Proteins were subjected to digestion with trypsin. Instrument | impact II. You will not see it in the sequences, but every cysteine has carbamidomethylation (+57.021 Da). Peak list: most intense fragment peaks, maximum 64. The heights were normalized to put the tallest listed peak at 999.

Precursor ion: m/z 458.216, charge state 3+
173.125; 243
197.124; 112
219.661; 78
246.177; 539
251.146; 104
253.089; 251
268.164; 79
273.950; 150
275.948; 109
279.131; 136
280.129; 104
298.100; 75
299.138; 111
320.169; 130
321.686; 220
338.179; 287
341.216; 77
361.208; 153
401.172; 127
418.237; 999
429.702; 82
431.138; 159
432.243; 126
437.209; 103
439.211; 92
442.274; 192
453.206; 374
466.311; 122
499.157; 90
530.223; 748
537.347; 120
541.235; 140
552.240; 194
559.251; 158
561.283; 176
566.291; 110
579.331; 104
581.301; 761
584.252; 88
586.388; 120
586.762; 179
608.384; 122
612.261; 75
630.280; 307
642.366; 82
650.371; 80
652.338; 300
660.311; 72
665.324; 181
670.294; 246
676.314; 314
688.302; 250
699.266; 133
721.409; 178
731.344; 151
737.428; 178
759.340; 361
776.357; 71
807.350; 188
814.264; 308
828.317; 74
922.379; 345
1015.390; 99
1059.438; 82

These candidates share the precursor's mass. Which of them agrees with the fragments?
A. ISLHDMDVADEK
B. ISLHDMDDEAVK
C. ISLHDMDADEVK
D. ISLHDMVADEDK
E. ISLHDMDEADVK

Option E: ISLHDMDEADVK.

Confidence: 99%
Peak labels:
- y2, 246.177
- y3, 361.208
- y4, 432.243
- y5, 561.283
- y6, 676.314
- y7, 807.350
- y8, 922.379
- y9, 1059.438
- y9++, 530.223
- y10++, 586.762
- y11++, 630.280
- b5, 566.291
- SLH-H2O internal, 320.169
- SLH internal, 338.179
- DEAD internal, 431.138
- SLHD internal, 453.206
- HDMD internal, 499.157